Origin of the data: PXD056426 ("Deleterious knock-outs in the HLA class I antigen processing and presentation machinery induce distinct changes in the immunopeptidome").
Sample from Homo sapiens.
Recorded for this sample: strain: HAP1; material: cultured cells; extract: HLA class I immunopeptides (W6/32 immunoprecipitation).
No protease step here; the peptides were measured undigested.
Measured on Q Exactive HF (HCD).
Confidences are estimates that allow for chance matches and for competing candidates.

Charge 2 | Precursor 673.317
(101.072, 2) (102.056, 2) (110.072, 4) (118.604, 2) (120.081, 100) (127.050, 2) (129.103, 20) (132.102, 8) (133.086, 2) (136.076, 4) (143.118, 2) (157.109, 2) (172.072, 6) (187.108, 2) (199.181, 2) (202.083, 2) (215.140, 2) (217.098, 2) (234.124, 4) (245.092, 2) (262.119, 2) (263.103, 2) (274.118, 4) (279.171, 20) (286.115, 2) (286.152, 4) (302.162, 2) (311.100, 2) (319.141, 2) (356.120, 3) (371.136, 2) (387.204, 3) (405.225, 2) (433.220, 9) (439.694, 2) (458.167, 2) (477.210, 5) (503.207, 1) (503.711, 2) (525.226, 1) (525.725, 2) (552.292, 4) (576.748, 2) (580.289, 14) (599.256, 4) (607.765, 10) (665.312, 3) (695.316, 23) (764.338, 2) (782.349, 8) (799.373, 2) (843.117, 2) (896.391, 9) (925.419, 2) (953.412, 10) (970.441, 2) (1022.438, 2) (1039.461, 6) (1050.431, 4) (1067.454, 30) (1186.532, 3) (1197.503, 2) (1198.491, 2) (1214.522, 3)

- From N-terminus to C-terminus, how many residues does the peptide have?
  Length: 11 residues.

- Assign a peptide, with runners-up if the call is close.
  REFFDSNGNFL, probability 99%

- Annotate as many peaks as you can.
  [(132.102, "y1"), (279.171, "y2"), (286.152, "b2"), (433.220, "b3"), (580.289, "b4"), (695.316, "b5"), (782.349, "b6"), (896.391, "b7"), (953.412, "b8"), (477.210, "b8++"), (1067.454, "b9"), (1214.522, "b10"), (607.765, "b10++"), (764.338, "b6-H2O"), (439.694, "b7-H2O++"), (1050.431, "b9-NH3"), (525.226, "b9-H2O++"), (1197.503, "b10-NH3"), (599.256, "b10-NH3++"), (405.225, "a3"), (552.292, "a4"), (925.419, "a8"), (1039.461, "a9"), (1186.532, "a10"), (172.072, "internal NG"), (202.083, "internal SN"), (234.124, "internal NF-CO"), (262.119, "internal NF"), (263.103, "internal FD"), (286.115, "internal NGN"), (319.141, "internal GNF"), (102.056, "imm. E"), (120.081, "imm. F")]